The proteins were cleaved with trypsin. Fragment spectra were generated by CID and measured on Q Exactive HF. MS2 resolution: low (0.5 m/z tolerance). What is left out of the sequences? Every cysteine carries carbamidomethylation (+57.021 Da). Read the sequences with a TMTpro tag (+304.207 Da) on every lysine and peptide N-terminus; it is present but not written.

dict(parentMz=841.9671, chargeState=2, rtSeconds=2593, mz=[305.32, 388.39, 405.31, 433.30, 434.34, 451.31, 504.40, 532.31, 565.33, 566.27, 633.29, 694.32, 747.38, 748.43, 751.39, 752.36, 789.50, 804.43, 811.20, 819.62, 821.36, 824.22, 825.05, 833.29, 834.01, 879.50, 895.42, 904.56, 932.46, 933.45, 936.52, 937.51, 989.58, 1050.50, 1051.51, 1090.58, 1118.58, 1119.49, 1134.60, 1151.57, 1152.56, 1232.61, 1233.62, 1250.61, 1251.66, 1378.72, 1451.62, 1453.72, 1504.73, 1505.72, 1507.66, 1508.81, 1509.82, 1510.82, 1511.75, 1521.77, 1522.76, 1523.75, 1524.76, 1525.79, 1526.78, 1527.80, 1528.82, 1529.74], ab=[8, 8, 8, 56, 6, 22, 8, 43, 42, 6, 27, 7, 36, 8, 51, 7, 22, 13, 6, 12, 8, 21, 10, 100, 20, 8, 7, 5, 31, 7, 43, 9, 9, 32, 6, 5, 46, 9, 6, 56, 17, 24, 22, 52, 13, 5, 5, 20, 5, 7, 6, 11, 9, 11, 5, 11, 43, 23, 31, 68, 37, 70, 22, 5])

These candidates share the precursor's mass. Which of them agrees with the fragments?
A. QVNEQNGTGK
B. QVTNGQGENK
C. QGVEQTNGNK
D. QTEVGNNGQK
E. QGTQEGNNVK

Option B, QVTNGQGENK.

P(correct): 99%
Marked peaks: 833.29 precursor-H2O++; 1151.57 y8; 433.30 b1 or y1-H2O; 1250.61 y9; 751.39 y4; 1118.58 b8; 532.31 b2; 936.52 y6; 565.33 y2; 747.38 b4; 1050.50 y7; 932.46 b6; 633.29 b3; 1232.61 b9; 451.31 y1; 1152.56 y8 13C; 1251.66 y9 13C; 804.43 b5; 989.58 b7; 1119.49 b8 13C; 937.51 y6 13C; 504.40 a2; 879.50 y5; 748.43 b4 13C; 405.31 a1; 933.45 b6 13C; 752.36 y4 13C; 694.32 y3; 566.27 y2 13C; 1134.60 y8-NH3; 1051.51 y7 13C; 904.56 a6; 1090.58 a8